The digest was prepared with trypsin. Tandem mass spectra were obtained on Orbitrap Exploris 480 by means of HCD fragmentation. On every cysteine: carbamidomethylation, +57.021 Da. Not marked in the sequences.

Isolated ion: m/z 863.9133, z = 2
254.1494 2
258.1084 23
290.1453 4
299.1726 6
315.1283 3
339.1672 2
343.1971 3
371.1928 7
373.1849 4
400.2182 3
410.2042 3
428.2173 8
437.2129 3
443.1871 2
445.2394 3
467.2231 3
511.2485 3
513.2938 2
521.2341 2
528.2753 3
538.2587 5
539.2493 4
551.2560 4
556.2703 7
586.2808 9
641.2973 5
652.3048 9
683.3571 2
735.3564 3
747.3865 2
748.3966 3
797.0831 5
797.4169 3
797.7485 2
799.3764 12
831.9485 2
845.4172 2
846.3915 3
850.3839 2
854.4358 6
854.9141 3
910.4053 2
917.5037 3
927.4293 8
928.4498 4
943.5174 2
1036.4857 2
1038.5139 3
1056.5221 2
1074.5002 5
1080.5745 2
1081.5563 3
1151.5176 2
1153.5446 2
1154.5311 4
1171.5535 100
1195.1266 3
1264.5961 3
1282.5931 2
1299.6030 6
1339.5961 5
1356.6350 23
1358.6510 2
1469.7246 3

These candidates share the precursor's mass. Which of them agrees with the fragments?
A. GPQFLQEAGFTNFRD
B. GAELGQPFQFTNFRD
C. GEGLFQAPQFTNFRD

Choice B (GAELGQPFQFTNFRD). Matched b and y ions stand at 7 for A, 18 for B and 7 for C.

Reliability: high
Matched peaks: 1171.55 is y9, 258.11 is b3, 1356.64 is y11, 799.38 is y6, 586.28 is y9^2, 652.30 is y5, 927.43 is y7, 428.22 is b5, 371.19 is b4, 556.27 is b6, 1299.60 is y10, 299.17 is int LGQ, 538.26 is b6-18, 1339.60 is y11-17, 1074.50 is y8, 641.30 is y10-18^2, 1154.53 is y9-17, 928.45 is b9, 539.25 is b6-17, 551.26 is y4, 373.18 is int QPF, 290.15 is y2, 410.20 is b5-18, 528.28 is a6, 1469.72 is y12, 400.22 is a5, 854.91 is precursor-18^2, 437.21 is y3, 735.36 is y12^2, 343.20 is a4, 1282.59 is y10-17, 1153.54 is y9-18, 910.41 is y7-17